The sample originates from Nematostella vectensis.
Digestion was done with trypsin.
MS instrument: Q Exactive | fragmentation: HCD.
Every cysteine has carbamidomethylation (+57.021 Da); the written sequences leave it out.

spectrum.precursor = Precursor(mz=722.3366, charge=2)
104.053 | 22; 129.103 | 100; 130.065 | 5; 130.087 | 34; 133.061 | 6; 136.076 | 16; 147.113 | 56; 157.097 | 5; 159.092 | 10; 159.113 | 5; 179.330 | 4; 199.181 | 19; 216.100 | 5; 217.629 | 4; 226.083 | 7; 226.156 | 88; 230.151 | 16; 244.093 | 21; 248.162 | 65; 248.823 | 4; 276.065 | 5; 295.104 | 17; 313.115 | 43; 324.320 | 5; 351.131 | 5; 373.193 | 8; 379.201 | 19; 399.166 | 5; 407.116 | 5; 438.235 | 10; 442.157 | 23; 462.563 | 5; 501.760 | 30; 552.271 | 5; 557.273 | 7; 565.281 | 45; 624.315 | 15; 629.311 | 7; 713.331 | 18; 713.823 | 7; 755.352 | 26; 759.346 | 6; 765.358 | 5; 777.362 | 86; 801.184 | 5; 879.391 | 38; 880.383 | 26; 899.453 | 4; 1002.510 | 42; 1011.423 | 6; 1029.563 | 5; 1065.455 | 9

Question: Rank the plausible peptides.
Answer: (-17.03)-QSNEPKPDWMTK (prob. 99%)

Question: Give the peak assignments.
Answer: immonium M = 104.05; y1-H2O = 129.10; y1-NH3 = 130.09; y1 = 147.11; immonium W = 159.09; NE-CO internal = 216.10; NE-H2O internal = 226.08; PK internal = 226.16; y2-H2O = 230.15; NE internal = 244.09; y2 = 248.16; b3-H2O = 295.10; b3 = 313.12; y3 = 379.20; PDW internal = 399.17; PKPD internal = 438.24; b4 = 442.16; y8^2+ = 501.76; y9-H2O^2+ = 557.27; y4 = 565.28; PKPDW internal = 624.32; parent-H2O^2+ = 713.33; parent-NH3^2+ = 713.82; PKPDWM internal = 755.35; y6-H2O = 759.35; y6 = 777.36; b8 = 879.39; y8 = 1002.51; b9 = 1065.46

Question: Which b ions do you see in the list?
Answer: b3, b4, b8 and b9.

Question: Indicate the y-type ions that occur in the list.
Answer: y1, y2, y3, y4, y6 and y8.